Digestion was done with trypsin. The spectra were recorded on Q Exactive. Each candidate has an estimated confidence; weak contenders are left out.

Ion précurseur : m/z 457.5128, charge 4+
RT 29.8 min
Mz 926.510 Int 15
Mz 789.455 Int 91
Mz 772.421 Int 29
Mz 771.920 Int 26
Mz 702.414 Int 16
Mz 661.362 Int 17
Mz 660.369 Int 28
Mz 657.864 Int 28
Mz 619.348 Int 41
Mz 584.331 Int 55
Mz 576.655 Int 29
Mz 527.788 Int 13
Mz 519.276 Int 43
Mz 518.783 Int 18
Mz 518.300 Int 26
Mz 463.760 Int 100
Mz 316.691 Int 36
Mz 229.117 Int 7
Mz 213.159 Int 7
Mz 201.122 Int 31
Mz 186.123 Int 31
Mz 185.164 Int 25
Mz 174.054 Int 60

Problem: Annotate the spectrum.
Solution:
518.300 y4
619.348 y5 +T
789.455 y7 +GL
926.510 y8 +H
463.760 y8++
527.788 y9++ +Q
584.331 y10++ +I
657.864 y11++ +F
771.920 y13++ +DL
576.655 y15+++ +GK
660.369 b6
772.421 y7-NH3
518.783 y9-H2O++
519.276 y9-NH3++
186.123 int GK
201.122 int DL-CO
229.117 int DL

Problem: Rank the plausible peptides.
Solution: VGKDLFIQHGLTTNRK (0.99)

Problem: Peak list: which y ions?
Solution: y4, y5, y7, y8, y9, y10, y11, y13 and y15.

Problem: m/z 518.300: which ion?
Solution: Assignment for m/z 518.300: y4, i.e. the last 4 residues (TNRK), charge 1+.

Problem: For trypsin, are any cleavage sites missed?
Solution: Cleavage did not occur after K3 and R15; the total is 2.

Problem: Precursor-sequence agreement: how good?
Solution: Calculation gives m/z 457.5113, hence an error of +3.2 ppm.